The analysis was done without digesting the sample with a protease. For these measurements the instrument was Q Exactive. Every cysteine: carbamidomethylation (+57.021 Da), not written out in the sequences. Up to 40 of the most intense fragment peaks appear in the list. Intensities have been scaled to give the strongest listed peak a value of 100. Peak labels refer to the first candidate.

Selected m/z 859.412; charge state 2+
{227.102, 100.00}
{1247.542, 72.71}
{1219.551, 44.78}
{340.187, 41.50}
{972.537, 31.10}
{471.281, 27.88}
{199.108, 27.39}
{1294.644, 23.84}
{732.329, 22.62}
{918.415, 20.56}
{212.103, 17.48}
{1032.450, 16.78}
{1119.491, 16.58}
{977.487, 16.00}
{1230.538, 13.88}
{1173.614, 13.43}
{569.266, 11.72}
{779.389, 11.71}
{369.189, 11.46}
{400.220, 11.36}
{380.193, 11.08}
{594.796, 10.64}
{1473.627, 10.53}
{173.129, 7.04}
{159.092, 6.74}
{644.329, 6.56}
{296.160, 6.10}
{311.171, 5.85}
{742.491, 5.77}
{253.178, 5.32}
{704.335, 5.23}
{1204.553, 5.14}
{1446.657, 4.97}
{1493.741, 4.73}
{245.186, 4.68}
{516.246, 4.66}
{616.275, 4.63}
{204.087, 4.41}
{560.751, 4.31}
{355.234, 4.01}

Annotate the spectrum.
y2 +IL 245.186, y4 +PE 471.281, b3 +RPD 369.189, b5 +AE 569.266, b6 +Y 732.329, b7 +W 918.415, b8 +N 1032.450, b9 +S 1119.491, b10 +Q 1247.542, b12 +PE 1473.627, y12-H2O 1446.657, a6 704.335, a10 1219.551, int PEI 340.187, imm(W) 159.092

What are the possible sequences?
RPDAEYWNSQPEIL
Conf.: almost certain

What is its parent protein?
H-2 class II histocompatibility antigen, A-D beta chain (H2-Ab1, P01921, Mus musculus), residues 82 to 95 (not unique: other genes encoding it, 6).

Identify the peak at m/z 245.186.
Ion y2 is the peak at m/z 245.186: the last 2 residues (IL), charge 1+.